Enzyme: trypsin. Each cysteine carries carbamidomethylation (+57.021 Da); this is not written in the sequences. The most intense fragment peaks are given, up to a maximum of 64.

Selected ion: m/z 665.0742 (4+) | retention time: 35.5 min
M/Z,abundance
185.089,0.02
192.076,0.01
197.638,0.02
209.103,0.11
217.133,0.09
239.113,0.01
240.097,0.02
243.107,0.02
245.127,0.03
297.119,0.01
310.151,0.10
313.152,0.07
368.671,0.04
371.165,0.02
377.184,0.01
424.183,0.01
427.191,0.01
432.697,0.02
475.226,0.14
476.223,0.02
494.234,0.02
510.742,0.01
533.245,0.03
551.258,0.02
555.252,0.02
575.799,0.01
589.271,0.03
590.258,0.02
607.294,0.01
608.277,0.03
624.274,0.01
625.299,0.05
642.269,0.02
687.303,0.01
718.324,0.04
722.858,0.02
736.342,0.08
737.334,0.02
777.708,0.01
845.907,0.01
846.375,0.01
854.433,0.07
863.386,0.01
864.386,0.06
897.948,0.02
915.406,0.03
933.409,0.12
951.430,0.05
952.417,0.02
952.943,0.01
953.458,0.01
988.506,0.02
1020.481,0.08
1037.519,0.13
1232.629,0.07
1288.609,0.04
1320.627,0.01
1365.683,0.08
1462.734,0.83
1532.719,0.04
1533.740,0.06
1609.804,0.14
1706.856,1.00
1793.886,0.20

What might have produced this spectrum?
1) AHTPSGGQQSPFPSQLPPRPDANDR (0.99)

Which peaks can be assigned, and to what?
1706.856 [y15] | 1462.734 [y13] | 1793.886 [y16] | 475.226 [y4] | 1609.804 [y14] | 1037.519 [y9] | 933.409 [b10-18] | 209.103 [b2] | 310.151 [b3] | 217.133 [int. PF-28] | 1020.481 [y9-17] | 1365.683 [y12] | 736.342 [b8] | 313.152 [int. QSP] | 864.386 [b9] | 951.430 [b10] | 368.671 [b8^2+] | 718.324 [b8-18] | 533.245 [b6-18] | 608.277 [b7] | 245.127 [int. PF] | 589.271 [b12-18^2+] | 371.165 [int. GGQQ] | 590.258 [y5] | 243.107 [int. GGQ] | 476.223 [b10^2+] | 555.252 [int. PSGGQQ] | 494.234 [b5] | 551.258 [b6] | 432.697 [b9^2+] | 722.858 [y13-18^2+] | 239.113 [int. HT] | 846.375 [b9-18] | 510.742 [y9-17^2+] | 427.191 [int. PSGGQ] | 687.303 [y6] | 424.183 [b9-17^2+] | 575.799 [y10^2+]